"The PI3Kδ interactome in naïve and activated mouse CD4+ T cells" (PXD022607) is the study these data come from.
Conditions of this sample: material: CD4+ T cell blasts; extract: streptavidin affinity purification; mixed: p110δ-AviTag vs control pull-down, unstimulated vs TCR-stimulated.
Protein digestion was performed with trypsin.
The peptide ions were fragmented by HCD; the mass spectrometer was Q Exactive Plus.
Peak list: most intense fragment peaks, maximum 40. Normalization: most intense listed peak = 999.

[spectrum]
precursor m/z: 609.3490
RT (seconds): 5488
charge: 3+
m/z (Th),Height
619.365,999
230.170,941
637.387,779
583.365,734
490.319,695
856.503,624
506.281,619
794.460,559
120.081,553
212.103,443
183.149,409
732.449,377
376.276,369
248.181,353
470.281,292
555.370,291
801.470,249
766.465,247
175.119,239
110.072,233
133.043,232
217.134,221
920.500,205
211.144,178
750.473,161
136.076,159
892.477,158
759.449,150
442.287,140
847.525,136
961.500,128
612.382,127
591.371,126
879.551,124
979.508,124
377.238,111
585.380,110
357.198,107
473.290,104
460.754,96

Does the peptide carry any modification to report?
Yes, namely a TMT 6/10/11-plex tag on the N-terminus, carbamidomethylation on C5 and a TMT 6/10/11-plex tag on K11.

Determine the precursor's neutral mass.
1825.025 Da, where the mass equals 3 times (m/z − 1.00728).

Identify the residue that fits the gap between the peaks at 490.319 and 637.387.
The spacing of 147.068 matches phenylalanine (F), whose residue mass is 147.068.

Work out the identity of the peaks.
619.37 b3, 230.17 intact tag, 637.39 y3, 490.32 y2, 506.28 b2, 120.08 Imm-F, 183.15 internal PL-CO, 732.45 b4, 376.28 y1, 133.04 Imm-C(cam), 211.14 internal PL, 750.47 y4, 892.48 b5, 847.53 y5, 961.50 b6-H2O, 591.37 a3, 979.51 b6, 377.24 b1, 473.29 y2-NH3

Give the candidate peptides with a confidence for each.
[+229.1629]-FELLC[+57.0215]SPLFNK[+229.1629]
Match confidence: probable

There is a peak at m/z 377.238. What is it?
Ion: b1. m/z: 377.238. Corresponds to the first residue (F), charge 1+.

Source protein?
Heat shock 70 kDa protein 14 (Hspa14, Q99M31), residues 300 to 310.